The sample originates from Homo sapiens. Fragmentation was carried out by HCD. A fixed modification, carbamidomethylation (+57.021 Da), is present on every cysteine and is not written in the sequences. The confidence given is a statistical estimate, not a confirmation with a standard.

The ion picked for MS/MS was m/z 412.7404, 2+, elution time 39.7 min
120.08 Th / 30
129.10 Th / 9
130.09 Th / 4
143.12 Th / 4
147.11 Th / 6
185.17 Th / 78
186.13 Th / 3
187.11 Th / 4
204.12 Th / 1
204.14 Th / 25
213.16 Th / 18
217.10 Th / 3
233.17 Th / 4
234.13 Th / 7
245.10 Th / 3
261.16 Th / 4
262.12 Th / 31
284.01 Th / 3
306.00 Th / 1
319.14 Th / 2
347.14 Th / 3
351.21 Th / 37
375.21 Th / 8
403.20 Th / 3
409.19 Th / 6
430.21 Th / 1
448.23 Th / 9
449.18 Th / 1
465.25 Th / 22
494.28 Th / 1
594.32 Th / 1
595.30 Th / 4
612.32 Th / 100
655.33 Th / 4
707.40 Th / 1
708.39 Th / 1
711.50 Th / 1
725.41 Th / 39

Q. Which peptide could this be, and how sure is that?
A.
  VLFNFGK	confident

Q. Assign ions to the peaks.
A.
120.08 → imm F
129.10 → y(1)-H2O
130.09 → y(1)-NH3
147.11 → y(1)
185.17 → a(2)
186.13 → y(2)-H2O
187.11 → y(2)-NH3
204.14 → y(2)
213.16 → b(2)
233.17 → internal LF-CO
234.13 → internal FN-CO
261.16 → internal LF
262.12 → internal FN
319.14 → internal NFG
351.21 → y(3)
375.21 → internal LFN
409.19 → internal FNF
448.23 → y(4)-NH3
465.25 → y(4)
595.30 → y(5)-NH3
612.32 → y(5)
708.39 → y(6)-NH3
725.41 → y(6)

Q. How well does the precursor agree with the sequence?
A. That is an error of +8.5 ppm, since the calculated m/z is 412.7369.

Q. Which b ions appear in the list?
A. b2.